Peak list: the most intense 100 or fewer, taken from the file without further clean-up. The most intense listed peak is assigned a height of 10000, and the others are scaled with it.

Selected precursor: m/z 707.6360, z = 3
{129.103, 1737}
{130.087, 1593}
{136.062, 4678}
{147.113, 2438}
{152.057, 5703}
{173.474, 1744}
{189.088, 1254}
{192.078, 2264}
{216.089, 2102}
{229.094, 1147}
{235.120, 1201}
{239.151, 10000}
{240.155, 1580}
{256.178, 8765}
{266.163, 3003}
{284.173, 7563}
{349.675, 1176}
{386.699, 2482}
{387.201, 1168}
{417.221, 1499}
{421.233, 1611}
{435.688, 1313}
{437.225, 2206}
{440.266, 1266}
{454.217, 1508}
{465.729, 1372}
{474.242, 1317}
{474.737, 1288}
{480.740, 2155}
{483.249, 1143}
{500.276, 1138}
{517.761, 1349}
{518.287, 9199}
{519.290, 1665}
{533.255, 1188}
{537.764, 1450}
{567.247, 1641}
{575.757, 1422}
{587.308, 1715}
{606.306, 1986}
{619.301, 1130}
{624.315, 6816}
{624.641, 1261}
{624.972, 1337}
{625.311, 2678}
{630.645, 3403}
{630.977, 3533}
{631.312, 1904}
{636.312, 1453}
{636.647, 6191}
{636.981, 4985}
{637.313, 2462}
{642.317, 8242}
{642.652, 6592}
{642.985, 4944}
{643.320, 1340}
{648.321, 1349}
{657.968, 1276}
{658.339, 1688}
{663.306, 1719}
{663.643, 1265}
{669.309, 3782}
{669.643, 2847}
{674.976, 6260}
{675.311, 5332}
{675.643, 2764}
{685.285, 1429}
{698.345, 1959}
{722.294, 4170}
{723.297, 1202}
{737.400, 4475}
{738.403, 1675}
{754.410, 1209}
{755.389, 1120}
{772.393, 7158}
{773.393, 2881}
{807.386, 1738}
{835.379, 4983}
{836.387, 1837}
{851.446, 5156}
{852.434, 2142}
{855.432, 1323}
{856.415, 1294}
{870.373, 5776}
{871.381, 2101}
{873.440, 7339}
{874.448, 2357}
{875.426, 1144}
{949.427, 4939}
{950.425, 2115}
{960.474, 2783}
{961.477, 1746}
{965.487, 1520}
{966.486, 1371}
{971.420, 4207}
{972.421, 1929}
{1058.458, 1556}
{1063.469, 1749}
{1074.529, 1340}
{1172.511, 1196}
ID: VRPSS[Phospho]DLNNSTGQS[Phospho]PHHK
Posterior probability: 85%
Other candidates: VRPS[Phospho]SDLNNSTGQS[Phospho]PHHK [10%]
The peaks do not settle the modification site.
Modified residues: phosphorylation on S5 and phosphorylation on S14
Mass error: +1.1 ppm
Share of listed intensity explained: 63%
Order not fixed by the main ion series: V1-R2, P3-S4, S5-D6, G12-Q13
Interpreted peaks, assuming the first: {"129.103": "y1-H2O+", "130.087": "y1-NH3+", "147.113": "y1+", "189.088": "int. ST", "229.094": "int. NN", "235.120": "int. PH", "239.151": "b2-NH3+", "240.155": "b2-NH3+ iso1", "256.178": "b2+", "266.163": "y2-H2O+", "284.173": "y2+", "386.699": "y7-H3PO4++", "387.201": "y7-H3PO4++ iso1", "421.233": "y3+", "435.688": "y7++", "437.225": "y8-H3PO4++", "440.266": "b4+", "480.740": "y9-H3PO4++", "483.249": "b9-H3PO4++", "500.276": "y4-H2O+", "518.287": "y4+", "519.290": "y4+ iso1", "537.764": "y10-H3PO4++", "567.247": "b10-NH3++", "575.757": "b10++", "587.308": "y5-H3PO4+", "624.315": "b6-H3PO4+", "625.311": "b6-H3PO4+ iso1", "674.976": "precursor-H3PO4+++", "675.311": "precursor-H3PO4+++ iso1", "675.643": "precursor-H3PO4+++ iso2", "685.285": "y5+", "722.294": "b6+", "723.297": "b6+ iso1", "737.400": "b7-H3PO4+", "738.403": "b7-H3PO4+ iso1", "772.393": "y7-H3PO4+", "773.393": "y7-H3PO4+ iso1", "807.386": "a7+", "835.379": "b7+", "836.387": "b7+ iso1", "851.446": "b8-H3PO4+", "870.373": "y7+", "871.381": "y7+ iso1", "873.440": "y8-H3PO4+", "874.448": "y8-H3PO4+ iso1", "949.427": "b8+", "950.425": "b8+ iso1", "960.474": "y9-H3PO4+", "961.477": "y9-H3PO4+ iso1", "965.487": "b9-H3PO4+", "966.486": "b9-H3PO4+ iso1", "971.420": "y8+", "972.421": "y8+ iso1", "1058.458": "y9+", "1063.469": "b9+", "1074.529": "y10-H3PO4+", "1172.511": "y10+"}

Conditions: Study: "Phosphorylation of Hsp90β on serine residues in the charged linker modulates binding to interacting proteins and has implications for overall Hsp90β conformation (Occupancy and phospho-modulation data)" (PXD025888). Taxon: Homo sapiens. Tandem mass spectra were obtained on Orbitrap Fusion.